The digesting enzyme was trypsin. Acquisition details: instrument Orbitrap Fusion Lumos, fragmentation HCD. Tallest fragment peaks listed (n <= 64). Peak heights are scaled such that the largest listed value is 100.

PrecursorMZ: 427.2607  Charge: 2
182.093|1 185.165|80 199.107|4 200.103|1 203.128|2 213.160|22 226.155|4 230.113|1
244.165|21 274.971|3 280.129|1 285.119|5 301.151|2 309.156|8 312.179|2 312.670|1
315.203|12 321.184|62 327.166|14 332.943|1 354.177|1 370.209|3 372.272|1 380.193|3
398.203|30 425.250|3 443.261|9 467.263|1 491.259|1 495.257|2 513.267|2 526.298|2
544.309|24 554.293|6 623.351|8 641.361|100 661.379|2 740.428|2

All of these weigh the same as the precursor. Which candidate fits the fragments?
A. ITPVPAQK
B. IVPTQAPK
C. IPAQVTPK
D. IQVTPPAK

B
Matches among the b and y ions: 2 for A, 8 for B, 2 for C and 2 for D.

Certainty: almost certain
What each peak is: 244.165 -> y2+, 315.203 -> y3+, 443.261 -> y4+, 544.309 -> y5+, 641.361 -> y6+, 321.184 -> y6++, 740.428 -> y7+, 213.160 -> b2+, 226.155 -> y2-H2O+, 425.250 -> y4-H2O+, 526.298 -> y5-H2O+, 623.351 -> y6-H2O+, 312.179 -> y6-H2O++, 312.670 -> y6-NH3++, 185.165 -> a2+, 199.107 -> PT internal, 200.103 -> QA internal, 230.113 -> TQ internal, 301.151 -> TQA internal, 309.156 -> PTQ-H2O internal, 327.166 -> PTQ internal, 398.203 -> PTQA internal, 495.257 -> PTQAP internal